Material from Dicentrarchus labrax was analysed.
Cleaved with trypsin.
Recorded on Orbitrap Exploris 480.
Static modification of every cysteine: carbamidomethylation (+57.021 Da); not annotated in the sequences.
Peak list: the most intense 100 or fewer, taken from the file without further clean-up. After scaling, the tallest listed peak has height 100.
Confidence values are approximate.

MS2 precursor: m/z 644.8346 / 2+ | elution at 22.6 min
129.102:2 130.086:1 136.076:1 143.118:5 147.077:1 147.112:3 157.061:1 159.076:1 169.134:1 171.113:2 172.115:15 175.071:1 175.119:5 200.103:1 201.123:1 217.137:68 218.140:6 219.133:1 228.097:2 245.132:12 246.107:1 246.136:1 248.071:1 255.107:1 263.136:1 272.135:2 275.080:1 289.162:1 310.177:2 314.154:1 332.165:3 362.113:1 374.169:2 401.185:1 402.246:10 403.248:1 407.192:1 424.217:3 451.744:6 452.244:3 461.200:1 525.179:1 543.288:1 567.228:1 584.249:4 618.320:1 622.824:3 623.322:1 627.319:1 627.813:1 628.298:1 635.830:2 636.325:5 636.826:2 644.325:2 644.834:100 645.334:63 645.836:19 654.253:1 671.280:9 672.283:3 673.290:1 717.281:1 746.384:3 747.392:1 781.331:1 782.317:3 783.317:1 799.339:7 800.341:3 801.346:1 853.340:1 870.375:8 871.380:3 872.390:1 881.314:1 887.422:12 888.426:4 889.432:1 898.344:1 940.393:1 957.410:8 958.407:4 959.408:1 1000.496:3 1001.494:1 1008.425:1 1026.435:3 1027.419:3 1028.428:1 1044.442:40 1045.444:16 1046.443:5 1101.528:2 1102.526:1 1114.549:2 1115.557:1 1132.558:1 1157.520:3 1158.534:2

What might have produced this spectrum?
  GITDRGATDINR | near certain

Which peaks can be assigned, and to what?
644.834 precursor++, 645.334 precursor++ isotope, 645.836 precursor++ 2nd isotope, 887.422 b9, 402.246 y3, 451.744 y8++, 636.325 precursor-NH3++, 175.119 y1, 143.118 a2, 888.426 b9 isotope, 746.384 y7, 452.244 y8++ isotope, 1000.496 b10, 1114.549 b11, 636.826 precursor-NH3++ isotope, 171.113 b2, 1101.528 y10-NH3, 635.830 precursor-H2O++, 272.135 y2-NH3, 403.248 y3 isotope, 543.288 b5, 1115.557 b11 isotope, 1001.494 b10 isotope, 889.432 b9 2nd isotope, 1102.526 y10-NH3 isotope, 747.392 y7 isotope, 289.162 y2, 618.320 y5
Probably co-isolated: MISSAQSCNYK, charge 2, m/z 644.79; its peaks: 147.112 y1, 245.132 b2, 310.177 y2, 332.165 b3, 424.217 y3, 584.249 y4, 671.280 y5, 799.339 y6, 870.375 y7, 957.410 y8, 1044.442 y9, 1157.520 y10